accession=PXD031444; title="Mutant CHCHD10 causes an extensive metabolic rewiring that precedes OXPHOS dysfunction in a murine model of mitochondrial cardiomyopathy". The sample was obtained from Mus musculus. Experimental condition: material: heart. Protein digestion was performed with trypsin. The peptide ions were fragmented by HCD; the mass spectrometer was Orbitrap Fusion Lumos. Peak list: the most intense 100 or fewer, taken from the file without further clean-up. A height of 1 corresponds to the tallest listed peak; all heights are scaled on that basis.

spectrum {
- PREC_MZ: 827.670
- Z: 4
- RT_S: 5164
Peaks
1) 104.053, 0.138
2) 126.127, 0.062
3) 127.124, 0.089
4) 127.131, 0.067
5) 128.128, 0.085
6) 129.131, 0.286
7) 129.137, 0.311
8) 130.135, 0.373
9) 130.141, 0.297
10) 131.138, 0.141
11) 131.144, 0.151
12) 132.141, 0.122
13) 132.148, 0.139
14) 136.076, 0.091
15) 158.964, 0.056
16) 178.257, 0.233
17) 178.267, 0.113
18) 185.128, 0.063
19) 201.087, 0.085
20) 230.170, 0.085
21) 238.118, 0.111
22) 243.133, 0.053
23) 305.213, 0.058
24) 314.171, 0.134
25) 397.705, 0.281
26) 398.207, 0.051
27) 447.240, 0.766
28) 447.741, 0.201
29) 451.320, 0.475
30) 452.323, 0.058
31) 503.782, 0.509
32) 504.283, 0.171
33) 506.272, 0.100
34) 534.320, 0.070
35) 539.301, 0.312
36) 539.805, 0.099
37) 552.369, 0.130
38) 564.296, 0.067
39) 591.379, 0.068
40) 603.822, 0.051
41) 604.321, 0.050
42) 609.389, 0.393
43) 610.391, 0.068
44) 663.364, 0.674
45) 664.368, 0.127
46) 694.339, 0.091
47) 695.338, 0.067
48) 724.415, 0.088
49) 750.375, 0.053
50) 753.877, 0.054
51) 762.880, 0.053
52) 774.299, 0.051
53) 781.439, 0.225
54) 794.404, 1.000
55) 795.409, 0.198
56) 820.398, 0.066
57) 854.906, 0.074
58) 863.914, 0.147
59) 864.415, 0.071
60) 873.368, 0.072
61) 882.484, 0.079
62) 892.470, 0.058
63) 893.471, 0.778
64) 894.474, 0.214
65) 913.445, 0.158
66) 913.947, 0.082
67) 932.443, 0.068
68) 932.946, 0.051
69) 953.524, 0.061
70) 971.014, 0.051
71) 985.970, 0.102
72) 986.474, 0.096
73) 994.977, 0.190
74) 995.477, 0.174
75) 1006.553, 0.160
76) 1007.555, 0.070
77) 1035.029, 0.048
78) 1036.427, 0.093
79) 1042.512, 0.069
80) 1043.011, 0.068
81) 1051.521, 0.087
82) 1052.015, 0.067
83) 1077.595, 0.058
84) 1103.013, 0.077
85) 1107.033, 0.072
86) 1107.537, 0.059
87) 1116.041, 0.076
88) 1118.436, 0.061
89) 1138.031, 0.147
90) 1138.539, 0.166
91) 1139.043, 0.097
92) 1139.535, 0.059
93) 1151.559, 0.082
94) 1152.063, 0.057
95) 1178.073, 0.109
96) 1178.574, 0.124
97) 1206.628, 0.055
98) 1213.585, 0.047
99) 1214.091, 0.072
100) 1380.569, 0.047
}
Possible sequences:
1. [TMTpro]-GTAEMVLAELYVSDREGNDATGDGTK[TMTpro] (confidence 0.99)
Modifications: a TMTpro tag on the N-terminus and a TMTpro tag on K26
Chemical formula: C127[13C]14H229N33[15N]4O51S
Calculated mass: 3306.6535 Da
Protein: Asparagine--tRNA ligase, cytoplasmic (Nars1, Q8BP47)
Position in protein: 8-33
Organism: Mus musculus
Order not shown by the fragments: G1-A3, R15-E16, G17-D19
Ion assignments: imm(M) 104.05 | reporter 126.13 | reporter 127.12 | reporter 127.13 | reporter 128.13 | reporter 129.13 | reporter 129.14 | reporter 130.14 | reporter 130.14 | reporter 131.14 | reporter 131.14 | reporter 132.14 | reporter 132.15 | imm(Y) 136.08 | internal LA 185.13 | internal AE 201.09 | internal EL 243.13 | intact tag 305.21 | internal LAE 314.17 | y1 451.32 | y1 isotope 452.32 | b3 534.32 | y2 552.37 | y3-H2O 591.38 | y3 609.39 | y3 isotope 610.39 | b4 663.36 | b4 isotope 664.37 | y23(4+) 694.34 | y4 724.42 | y12-H2O(2+) 753.88 | y12(2+) 762.88 | y5 781.44 | b5 794.40 | b5 isotope 795.41 | y13(2+) 820.40 | y14-H2O(2+) 854.91 | y14(2+) 863.91 | y14(2+) isotope 864.42 | y6 882.48 | b6 893.47 | b6 isotope 894.47 | y15(2+) 913.45 | y15(2+) isotope 913.95 | y7 953.52 | y16-H2O(2+) 985.97 | y16-H2O(2+) isotope 986.47 | y16(2+) 994.98 | y16(2+) isotope 995.48 | b7 1006.55 | b7 isotope 1007.56 | b16(2+) 1035.03 | y17-H2O(2+) 1042.51 | y17-H2O(2+) isotope 1043.01 | y17(2+) 1051.52 | y17(2+) isotope 1052.02 | b8 1077.60 | y18-H2O(2+) 1107.03 | y18-H2O(2+) isotope 1107.54 | y18(2+) 1116.04 | y19(2+) 1151.56 | y19(2+) isotope 1152.06 | b19(2+) 1178.07 | b19(2+) isotope 1178.57 | b9 1206.63 | b20(2+) 1213.59 | b20(2+) isotope 1214.09